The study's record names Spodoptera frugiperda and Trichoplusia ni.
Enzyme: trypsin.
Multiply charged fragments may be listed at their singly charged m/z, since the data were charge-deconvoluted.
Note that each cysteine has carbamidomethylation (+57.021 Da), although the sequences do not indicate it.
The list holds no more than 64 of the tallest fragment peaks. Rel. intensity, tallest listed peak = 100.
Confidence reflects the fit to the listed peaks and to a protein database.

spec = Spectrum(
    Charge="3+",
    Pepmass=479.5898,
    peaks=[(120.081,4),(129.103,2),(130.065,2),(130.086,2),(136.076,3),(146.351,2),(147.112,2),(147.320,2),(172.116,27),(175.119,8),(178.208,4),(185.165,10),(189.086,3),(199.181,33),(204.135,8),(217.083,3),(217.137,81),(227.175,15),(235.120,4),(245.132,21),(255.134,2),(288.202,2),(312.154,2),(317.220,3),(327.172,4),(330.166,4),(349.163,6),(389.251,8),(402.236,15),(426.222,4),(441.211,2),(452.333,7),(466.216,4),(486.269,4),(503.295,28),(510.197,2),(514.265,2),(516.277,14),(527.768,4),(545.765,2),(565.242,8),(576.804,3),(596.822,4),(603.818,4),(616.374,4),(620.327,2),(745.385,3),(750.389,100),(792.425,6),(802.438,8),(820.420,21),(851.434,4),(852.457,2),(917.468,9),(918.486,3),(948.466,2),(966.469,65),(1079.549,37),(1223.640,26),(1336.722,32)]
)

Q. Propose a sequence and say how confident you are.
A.
1. MIILN(+0.98)TPHNPTGK - near certain

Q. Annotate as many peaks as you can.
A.
y1-18	129.103
y1-17	130.086
y1	147.112
N(+0.98)T-28 internal	189.086
II-28 internal	199.181
y2	204.135
N(+0.98)T internal	217.083
a2	217.137
II internal	227.175
PH internal	235.120
b2	245.132
LN(+0.98)T-18 internal	312.154
y6(2+)	327.172
LN(+0.98)T internal	330.166
PHN internal	349.163
y4	402.236
y8(2+)	426.222
y5	516.277
y11(2+)	596.822
y7	750.389
y8	851.434
y9-18	948.466
y9	966.469
y10	1079.549